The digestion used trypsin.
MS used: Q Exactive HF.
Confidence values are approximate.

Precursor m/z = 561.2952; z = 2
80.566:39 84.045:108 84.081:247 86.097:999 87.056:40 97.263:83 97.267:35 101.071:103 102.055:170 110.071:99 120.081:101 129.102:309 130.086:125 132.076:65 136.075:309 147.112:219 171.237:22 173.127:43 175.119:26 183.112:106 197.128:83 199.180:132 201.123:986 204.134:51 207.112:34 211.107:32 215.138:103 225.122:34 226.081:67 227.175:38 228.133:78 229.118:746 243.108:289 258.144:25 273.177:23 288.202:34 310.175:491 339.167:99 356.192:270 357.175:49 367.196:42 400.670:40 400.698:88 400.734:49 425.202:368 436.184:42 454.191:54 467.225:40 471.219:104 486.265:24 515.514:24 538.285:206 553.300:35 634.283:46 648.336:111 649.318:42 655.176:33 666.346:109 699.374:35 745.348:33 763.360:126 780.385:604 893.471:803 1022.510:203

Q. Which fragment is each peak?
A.
- 86.097: immonium L/I
- 201.123: a2
- 893.471: y7
- 229.118: b2
- 780.385: y6
- 310.175: y2
- 425.202: y3
- 129.102: y1-H2O
- 136.075: immonium Y
- 243.108: internal NQ
- 356.192: internal INQ
- 84.081: immonium K-NH3
- 147.112: y1
- 538.285: y4
- 1022.510: y8
- 102.055: immonium E
- 763.360: y6-NH3
- 130.086: y1-NH3
- 648.336: y5-H2O
- 666.346: y5
- 84.045: immonium E-H2O
- 471.219: internal NQID
- 101.071: immonium Q
- 339.167: internal EIN-H2O
- 228.133: internal IN
- 357.175: internal EIN
- 649.318: y5-NH3
- 87.056: immonium N
- 211.107: b2-H2O

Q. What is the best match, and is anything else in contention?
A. VEINQIDYK
Posterior probability: 99%
Other contenders: none found

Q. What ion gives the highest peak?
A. The peak at m/z 86.097 is the ion immonium L/I, which here means the immonium ion of leucine or isoleucine.

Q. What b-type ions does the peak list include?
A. b2.